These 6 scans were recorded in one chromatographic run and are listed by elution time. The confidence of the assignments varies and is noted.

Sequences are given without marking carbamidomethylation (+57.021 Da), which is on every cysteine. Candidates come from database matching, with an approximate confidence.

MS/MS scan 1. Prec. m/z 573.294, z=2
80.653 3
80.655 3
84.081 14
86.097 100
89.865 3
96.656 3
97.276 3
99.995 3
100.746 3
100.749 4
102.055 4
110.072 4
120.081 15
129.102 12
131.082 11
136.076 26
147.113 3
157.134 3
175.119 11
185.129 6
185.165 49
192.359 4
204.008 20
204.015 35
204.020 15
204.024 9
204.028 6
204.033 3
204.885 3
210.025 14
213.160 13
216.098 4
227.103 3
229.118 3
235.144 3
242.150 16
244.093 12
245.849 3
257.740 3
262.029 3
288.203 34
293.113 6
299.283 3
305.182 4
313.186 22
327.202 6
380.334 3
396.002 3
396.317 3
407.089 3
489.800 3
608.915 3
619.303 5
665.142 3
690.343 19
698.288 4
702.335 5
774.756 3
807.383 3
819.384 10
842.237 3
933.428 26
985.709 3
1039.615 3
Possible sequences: {"IVNEAESDLR": 0.99}
Fragment annotation:
| m/z | ion |
|---|---|
| 86.097 | imm. L/I |
| 102.055 | imm. E |
| 175.119 | y1 |
| 185.165 | a2 |
| 213.160 | b2 |
| 216.098 | int. NE-CO |
| 229.118 | int. DL |
| 244.093 | int. NE |
| 288.203 | y2 |
| 327.202 | b3 |
| 619.303 | y5 |
| 690.343 | y6 |
| 819.384 | y7 |
| 933.428 | y8 |

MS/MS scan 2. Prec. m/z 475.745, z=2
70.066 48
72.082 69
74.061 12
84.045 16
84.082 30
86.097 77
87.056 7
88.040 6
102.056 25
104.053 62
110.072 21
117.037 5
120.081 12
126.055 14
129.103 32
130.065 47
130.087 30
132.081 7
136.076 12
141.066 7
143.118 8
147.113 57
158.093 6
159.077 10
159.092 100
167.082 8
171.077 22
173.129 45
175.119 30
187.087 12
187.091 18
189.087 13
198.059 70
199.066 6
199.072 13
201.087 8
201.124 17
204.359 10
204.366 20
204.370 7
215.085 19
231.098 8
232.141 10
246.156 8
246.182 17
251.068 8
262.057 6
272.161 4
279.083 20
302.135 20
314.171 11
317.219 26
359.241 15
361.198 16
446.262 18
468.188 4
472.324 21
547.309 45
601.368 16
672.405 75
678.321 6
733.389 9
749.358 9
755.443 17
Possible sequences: {"MM[+15.9949]AEILAR": 0.80, "M[+15.9949]MAEILAR": 0.20}
Too few site-determining ions to place the modification firmly.
Fragment annotation under the best match:
| m/z | ion |
|---|---|
| 84.045 | imm. E-H2O |
| 86.097 | imm. L/I |
| 102.056 | imm. E |
| 104.053 | imm. M |
| 158.093 | y1-NH3 |
| 175.119 | y1 |
| 215.085 | b2-CH4SO |
| 246.156 | y2 |
| 279.083 | b2 |
| 314.171 | int. AEI |
| 359.241 | y3 |
| 472.324 | y4 |
| 601.368 | y5 |
| 672.405 | y6 |
| 755.443 | y7-CH4SO |

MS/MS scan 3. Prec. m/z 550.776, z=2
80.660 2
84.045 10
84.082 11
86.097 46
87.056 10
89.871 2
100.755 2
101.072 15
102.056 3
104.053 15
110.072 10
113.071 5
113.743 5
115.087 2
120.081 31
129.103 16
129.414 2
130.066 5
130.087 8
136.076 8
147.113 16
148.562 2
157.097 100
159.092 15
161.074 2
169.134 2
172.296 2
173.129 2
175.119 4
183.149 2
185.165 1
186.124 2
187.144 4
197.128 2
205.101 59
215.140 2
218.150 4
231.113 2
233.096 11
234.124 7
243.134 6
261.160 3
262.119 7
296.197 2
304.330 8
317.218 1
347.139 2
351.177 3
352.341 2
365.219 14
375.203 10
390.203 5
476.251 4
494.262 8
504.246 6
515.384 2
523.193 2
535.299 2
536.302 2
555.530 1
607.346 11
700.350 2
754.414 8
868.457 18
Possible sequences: {"TMNFLEFAK": 0.99}
Fragment annotation:
| m/z | ion |
|---|---|
| 84.045 | imm. E-H2O |
| 84.082 | imm. K-NH3 |
| 86.097 | imm. L/I |
| 87.056 | imm. N |
| 102.056 | imm. E |
| 104.053 | imm. M |
| 120.081 | imm. F |
| 129.103 | y1-H2O |
| 130.087 | y1-NH3 |
| 147.113 | y1 |
| 205.101 | a2 |
| 215.140 | int. LE-CO |
| 218.150 | y2 |
| 233.096 | b2 |
| 234.124 | int. NF-CO |
| 243.134 | int. LE |
| 261.160 | int. FL |
| 262.119 | int. NF |
| 347.139 | b3 |
| 365.219 | y3 |
| 375.203 | int. NFL |
| 390.203 | int. FLE |
| 476.251 | y4-H2O |
| 494.262 | y4 |
| 504.246 | int. NFLE |
| 607.346 | y5 |
| 754.414 | y6 |
| 868.457 | y7 |

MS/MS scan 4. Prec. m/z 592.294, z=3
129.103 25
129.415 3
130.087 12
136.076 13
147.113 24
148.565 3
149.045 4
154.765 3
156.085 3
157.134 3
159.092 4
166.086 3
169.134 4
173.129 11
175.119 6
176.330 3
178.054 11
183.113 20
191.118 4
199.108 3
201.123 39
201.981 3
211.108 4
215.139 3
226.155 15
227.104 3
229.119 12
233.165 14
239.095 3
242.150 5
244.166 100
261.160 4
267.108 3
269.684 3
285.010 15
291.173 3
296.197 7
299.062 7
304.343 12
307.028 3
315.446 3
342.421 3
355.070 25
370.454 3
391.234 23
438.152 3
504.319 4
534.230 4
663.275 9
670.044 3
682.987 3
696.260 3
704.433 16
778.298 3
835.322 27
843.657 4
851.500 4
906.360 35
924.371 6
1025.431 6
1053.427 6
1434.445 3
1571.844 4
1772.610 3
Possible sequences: {"EVGEHEDGAFLSLFPK": 0.90}
Fragment annotation:
| m/z | ion |
|---|---|
| 129.103 | y1-H2O |
| 130.087 | y1-NH3 |
| 147.113 | y1 |
| 201.123 | a2 |
| 211.108 | b2-H2O |
| 226.155 | y2-H2O |
| 229.119 | b2 |
| 233.165 | int. FL-CO |
| 244.166 | y2 |
| 261.160 | int. FL |
| 267.108 | int. EH |
| 391.234 | y3 |
| 504.319 | y4 |
| 534.230 | b5-H2O |
| 663.275 | b6-H2O |
| 704.433 | y6 |
| 778.298 | b7-H2O |
| 835.322 | b8-H2O |
| 851.500 | y7 |
| 906.360 | b9-H2O |
| 924.371 | b9 |
| 1053.427 | b10-H2O |

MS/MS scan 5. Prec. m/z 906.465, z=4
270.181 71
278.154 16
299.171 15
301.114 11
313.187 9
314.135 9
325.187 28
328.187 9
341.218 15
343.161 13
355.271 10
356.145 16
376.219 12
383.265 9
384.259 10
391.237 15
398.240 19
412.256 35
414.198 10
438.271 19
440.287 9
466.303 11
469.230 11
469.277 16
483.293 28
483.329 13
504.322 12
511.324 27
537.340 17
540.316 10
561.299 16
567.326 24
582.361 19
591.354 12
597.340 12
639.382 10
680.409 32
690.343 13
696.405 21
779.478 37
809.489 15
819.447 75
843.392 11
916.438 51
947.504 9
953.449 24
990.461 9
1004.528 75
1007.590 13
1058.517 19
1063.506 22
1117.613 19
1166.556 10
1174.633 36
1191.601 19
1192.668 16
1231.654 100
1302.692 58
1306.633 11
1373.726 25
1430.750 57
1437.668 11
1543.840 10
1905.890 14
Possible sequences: {"GGKPNLIVLDNAVTDPLPEELMDKFPEEGQAGTK": 0.90}
Fragment annotation:
| m/z | ion |
|---|---|
| 301.114 | int. DNA |
| 314.135 | int. TDP |
| 325.187 | int. PNL |
| 328.187 | int. VLD |
| 341.218 | int. NLI |
| 343.161 | int. LDN |
| 356.145 | int. PEE |
| 376.219 | y4 |
| 414.198 | int. LDNA |
| 438.271 | b9-NH3^2+ |
| 440.287 | int. NLIV |
| 469.230 | int. LPEE |
| 537.340 | int. PNLIV |
| 561.299 | y6 |
| 567.326 | b6 |
| 680.409 | b7 |
| 690.343 | y7 |
| 779.478 | b8 |
| 916.438 | y9 |
| 953.449 | y17^2+ |
| 1007.590 | b10 |
| 1058.517 | y19^2+ |
| 1063.506 | y10 |
| 1166.556 | y21^2+ |
| 1191.601 | y11 |
| 1192.668 | b12 |
| 1306.633 | y12 |
| 1437.668 | y13 |
| 1905.890 | y17 |

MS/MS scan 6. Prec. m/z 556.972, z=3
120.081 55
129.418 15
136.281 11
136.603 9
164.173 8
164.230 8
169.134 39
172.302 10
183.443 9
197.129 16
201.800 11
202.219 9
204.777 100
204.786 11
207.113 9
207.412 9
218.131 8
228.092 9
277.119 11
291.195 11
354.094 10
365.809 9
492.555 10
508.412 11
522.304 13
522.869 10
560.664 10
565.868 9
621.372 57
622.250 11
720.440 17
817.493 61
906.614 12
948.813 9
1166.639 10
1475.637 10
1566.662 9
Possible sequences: {"ISFEEFVPVVLSFR": 0.90}
Fragment annotation:
| m/z | ion |
|---|---|
| 120.081 | imm. F |
| 522.304 | y4 |
| 621.372 | y5 |
| 720.440 | y6 |
| 817.493 | y7 |

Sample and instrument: Protease: trypsin. Spectra were acquired on Q Exactive.